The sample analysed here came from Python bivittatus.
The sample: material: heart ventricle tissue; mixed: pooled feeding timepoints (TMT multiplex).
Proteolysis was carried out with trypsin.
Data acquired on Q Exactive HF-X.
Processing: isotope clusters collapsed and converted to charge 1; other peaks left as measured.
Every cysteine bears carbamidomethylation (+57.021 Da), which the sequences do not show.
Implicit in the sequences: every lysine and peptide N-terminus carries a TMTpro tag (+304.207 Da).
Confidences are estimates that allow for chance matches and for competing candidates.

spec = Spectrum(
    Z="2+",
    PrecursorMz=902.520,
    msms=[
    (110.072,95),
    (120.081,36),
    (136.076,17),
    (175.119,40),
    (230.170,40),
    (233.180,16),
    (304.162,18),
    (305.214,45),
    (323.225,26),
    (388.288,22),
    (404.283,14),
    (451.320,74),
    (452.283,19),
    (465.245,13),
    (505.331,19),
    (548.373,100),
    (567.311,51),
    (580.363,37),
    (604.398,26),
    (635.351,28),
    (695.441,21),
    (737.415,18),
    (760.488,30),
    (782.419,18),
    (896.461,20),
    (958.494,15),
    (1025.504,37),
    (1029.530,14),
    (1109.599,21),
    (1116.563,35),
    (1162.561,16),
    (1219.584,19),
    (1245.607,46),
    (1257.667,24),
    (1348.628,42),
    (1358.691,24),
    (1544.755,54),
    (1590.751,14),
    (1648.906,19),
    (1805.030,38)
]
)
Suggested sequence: FDGILGMAFPK [99%]
Modifications: only the fixed ones
Calculated mass: 1803.0250 Da
Matched intensity: 31%
Backbone bonds with an ion: 6 of 10
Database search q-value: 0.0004
Taxon: Python bivittatus
Precursor neutral mass: 1803.025 Da
Marked peaks:
mz,ion
451.320,y1
548.373,y2
695.441,y3
452.283,b1
567.311,b2
737.415,b4
1109.599,b8
120.081,imm(F)
305.214,tag ion